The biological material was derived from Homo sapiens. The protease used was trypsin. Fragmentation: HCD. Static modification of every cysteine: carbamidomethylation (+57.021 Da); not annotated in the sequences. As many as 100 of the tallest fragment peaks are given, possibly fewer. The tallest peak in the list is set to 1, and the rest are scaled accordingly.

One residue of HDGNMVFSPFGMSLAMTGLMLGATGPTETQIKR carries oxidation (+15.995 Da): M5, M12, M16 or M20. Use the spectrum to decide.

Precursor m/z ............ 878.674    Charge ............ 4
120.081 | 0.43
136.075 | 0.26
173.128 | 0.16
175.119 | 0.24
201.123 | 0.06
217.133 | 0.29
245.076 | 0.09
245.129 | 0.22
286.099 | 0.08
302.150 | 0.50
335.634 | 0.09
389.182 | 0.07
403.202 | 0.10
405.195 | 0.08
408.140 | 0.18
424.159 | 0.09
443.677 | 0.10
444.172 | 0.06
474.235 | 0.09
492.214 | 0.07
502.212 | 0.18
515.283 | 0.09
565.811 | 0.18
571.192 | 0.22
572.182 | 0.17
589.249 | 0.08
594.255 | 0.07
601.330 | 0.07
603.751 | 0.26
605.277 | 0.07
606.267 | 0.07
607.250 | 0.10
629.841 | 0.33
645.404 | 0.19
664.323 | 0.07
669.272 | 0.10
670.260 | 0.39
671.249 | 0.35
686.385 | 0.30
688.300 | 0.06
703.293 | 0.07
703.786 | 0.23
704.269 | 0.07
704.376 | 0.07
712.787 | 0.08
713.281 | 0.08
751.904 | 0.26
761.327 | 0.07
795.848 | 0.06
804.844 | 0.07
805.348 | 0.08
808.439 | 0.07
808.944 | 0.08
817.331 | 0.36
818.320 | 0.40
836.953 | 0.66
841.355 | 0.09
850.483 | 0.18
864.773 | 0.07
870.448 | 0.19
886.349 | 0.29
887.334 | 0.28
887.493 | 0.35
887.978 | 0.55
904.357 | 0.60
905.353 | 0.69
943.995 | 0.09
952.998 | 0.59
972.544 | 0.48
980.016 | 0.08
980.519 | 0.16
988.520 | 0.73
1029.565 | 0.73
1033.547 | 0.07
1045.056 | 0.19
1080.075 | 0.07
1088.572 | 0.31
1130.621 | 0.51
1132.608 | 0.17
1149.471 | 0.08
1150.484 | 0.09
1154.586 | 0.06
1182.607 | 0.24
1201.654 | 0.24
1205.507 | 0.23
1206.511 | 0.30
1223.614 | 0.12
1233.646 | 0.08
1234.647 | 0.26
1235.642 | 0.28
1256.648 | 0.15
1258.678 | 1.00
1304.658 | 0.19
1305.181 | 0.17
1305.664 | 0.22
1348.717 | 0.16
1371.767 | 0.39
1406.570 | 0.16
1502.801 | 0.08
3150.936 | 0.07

The peptide is HDGNM(ox)VFSPFGMSLAMTGLMLGATGPTETQIKR; the site is M5. M5 fits b6 at 670.260, b7 at 817.331 and b8 at 904.357; the alternative, M12, fails to. The fragment evidence, b8 at 904.357, y18 2+ at 952.998 and y19 2+ at 988.520, agrees with M5 but not with M16. y16 2+ at 836.953, b8 at 904.357 and y19 2+ at 988.520 can be matched with the modification on M5, but not with it on M20.

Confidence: 99%
Marked peaks: y1 (175.119); y5 (645.404); y8 (972.544); y9 (1029.565); y9 2+ (515.283); y10 (1130.621); y10 2+ (565.811); y11 (1201.654); y11 2+ (601.330); y12 (1258.678); y12 2+ (629.841); y13 (1371.767); y13 2+ (686.385); y14 (1502.801); y14 2+ (751.904); y15 2+ (808.439); y16 2+ (836.953); y17 2+ (887.493); y18 2+ (952.998); y19 2+ (988.520); y20 2+ (1045.056); y21 2+ (1088.572); y23 2+ (1182.607); y25 2+ (1304.658); b4 (424.159); b5 (571.192); b5 2+ (286.099); b6 (670.260); b6 2+ (335.634); b7 (817.331); b8 (904.357); b11 (1205.507); y18-H2O 2+ (943.995); y19-NH3 2+ (980.016); y21-NH3 2+ (1080.075); b8-H2O (886.349); b8-NH3 (887.334); b8-H2O 2+ (443.677); b8-NH3 2+ (444.172); b11-H2O 2+ (594.255); b13-NH3 (1406.570); b13-H2O 2+ (703.293); b13-NH3 2+ (703.786); b15-NH3 2+ (795.848); int(SL-CO) (173.128); int(SL) (201.123); int(PF-CO) (217.133); int(PF) (245.129); int(PFG) (302.150); int(SPFG) (389.182); int(MSLA) (403.202); imm(F) (120.081); y15 2+ 13C (808.944); b8 13C (905.353); y19-NH3 2+ 13C (980.519); b11 13C (1206.511)